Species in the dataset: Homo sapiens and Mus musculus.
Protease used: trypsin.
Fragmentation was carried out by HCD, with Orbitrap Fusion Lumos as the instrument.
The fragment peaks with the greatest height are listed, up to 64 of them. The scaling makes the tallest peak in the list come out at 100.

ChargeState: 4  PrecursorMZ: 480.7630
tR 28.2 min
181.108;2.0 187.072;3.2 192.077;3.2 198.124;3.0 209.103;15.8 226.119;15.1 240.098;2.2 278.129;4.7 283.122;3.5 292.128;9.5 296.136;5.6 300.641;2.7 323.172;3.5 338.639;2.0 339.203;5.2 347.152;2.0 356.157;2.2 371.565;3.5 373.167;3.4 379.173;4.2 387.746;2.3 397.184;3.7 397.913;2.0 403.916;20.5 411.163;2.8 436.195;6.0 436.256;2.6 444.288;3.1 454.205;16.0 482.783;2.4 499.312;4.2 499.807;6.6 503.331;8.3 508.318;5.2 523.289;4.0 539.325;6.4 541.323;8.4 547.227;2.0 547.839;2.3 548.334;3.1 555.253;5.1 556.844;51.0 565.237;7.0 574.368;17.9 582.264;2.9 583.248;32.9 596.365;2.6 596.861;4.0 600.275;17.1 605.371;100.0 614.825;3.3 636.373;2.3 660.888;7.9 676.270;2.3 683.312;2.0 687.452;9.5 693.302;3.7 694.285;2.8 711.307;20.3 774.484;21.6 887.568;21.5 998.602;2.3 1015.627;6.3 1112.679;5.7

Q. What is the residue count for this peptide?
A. The peptide is 18 residues long.

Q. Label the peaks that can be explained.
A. 503.331 [y4], 574.368 [y5 +A], 687.452 [y6 +L], 774.484 [y7 +S], 387.746 [y7++], 887.568 [y8 +L], 444.288 [y8++], 1015.627 [y9 +Q], 508.318 [y9++], 1112.679 [y10 +P], 556.844 [y10++], 371.565 [y10+++], 605.371 [y11++ +P], 403.916 [y11+++], 209.103 [b2 +AH], 296.136 [b3 +S], 397.184 [b4 +T], 454.205 [b5 +G], 583.248 [b6 +E], 292.128 [b6++], 711.307 [b7 +Q], 356.157 [b7++], 998.602 [y9-NH3], 499.312 [y9-H2O++], 499.807 [y9-NH3++], 547.839 [y10-H2O++], 548.334 [y10-NH3++], 596.365 [y11-H2O++], 596.861 [y11-NH3++], 660.888 [y12-NH3++], 278.129 [b3-H2O], 379.173 [b4-H2O], 436.195 [b5-H2O], 565.237 [b6-H2O], 283.122 [b6-H2O++], 693.302 [b7-H2O], 694.285 [b7-NH3], 347.152 [b7-H2O++], 181.108 [a2], 555.253 [a6], 683.312 [a7], 187.072 [int GE], 198.124 [int QP-CO], 226.119 [int QP], 323.172 [int QPP], 339.203 [int PQL], 436.256 [int PPQL], 523.289 [int PPQLS], 636.373 [int PPQLSL]

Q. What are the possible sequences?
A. AHSTGEQPPQLSLATRVK, very strong, 99%